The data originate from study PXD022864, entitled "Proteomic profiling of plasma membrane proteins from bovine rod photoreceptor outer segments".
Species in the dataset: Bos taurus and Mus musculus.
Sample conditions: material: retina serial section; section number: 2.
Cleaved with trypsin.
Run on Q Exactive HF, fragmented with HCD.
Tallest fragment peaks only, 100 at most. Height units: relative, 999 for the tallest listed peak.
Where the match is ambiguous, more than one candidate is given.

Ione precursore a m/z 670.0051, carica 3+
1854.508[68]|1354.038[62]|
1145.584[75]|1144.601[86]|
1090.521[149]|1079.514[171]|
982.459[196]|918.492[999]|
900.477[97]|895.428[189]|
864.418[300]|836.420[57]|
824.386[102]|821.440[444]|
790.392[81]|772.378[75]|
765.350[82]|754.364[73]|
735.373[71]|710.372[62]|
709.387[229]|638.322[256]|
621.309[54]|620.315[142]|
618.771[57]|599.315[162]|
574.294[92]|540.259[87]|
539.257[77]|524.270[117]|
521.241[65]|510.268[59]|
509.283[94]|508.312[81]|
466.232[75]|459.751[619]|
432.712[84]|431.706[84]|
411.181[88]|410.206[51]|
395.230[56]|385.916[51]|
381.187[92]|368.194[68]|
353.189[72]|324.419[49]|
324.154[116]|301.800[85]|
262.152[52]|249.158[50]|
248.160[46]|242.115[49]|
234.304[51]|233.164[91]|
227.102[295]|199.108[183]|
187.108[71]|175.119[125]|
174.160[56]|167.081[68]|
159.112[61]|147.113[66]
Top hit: VSGHKEPEPEPPTDLFTK
Probability: 99%
Theoretical neutral mass: 2006.9949 Da; Intensity explained: 60%; Cleavages seen: 13 of 17; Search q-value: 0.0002; Stretches of unproven order: V1-S2, G3-H4, P12-D14
Assigned peaks: y8 = 918.492 | y8^2 = 459.751 | y7 = 821.440 | b8 = 864.418 | EP internal = 227.102 | b6 = 638.322 | PT internal = 199.108 | b10 = 1090.521 | b6-H2O = 620.315 | y9^2 = 524.270 | PEP internal = 324.154 | y8-H2O = 900.477 | b5 = 509.283 | b4 = 381.187 | y10 = 1144.601 | b8^2 = 432.712 | y4 = 508.312 | b7 = 735.373 | b2 = 187.108 | b7^2 = 368.194 | y1 = 147.113 | a2 = 159.112 | a8 = 836.420 | y3 = 395.230 | b6-NH3 = 621.309 | y2 = 248.160